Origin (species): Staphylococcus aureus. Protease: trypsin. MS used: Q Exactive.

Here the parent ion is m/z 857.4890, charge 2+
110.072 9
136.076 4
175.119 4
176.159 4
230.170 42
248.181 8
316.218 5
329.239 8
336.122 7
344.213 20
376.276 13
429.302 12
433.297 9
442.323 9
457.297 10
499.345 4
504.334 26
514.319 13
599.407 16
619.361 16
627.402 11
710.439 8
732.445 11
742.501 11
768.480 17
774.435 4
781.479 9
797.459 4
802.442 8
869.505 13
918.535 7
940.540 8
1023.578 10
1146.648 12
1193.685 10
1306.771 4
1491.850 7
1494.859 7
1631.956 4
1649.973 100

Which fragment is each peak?
110.072 immonium H | 230.170 intact tag | 316.218 a1 | 344.213 b1 | 376.276 y1 | 429.302 a2 | 433.297 y2 | 457.297 b2 | 504.334 y3 | 514.319 b3 | 599.407 a4 | 619.361 y4 | 627.402 b4 | 710.439 b5-CH4SO | 732.445 y5 | 774.435 b5 | 781.479 b6-CH4SO | 869.505 y6 | 918.535 b7-CH4SO | 940.540 y7 | 1023.578 y8-CH4SO | 1146.648 b9-CH4SO | 1193.685 y10-CH4SO | 1306.771 y11-CH4SO

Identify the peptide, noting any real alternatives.
(tmt)-NIGIM(ox)AHIDAGK(tmt) [0.99]

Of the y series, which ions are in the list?
y1, y2, y3, y4, y5, y6 and y7.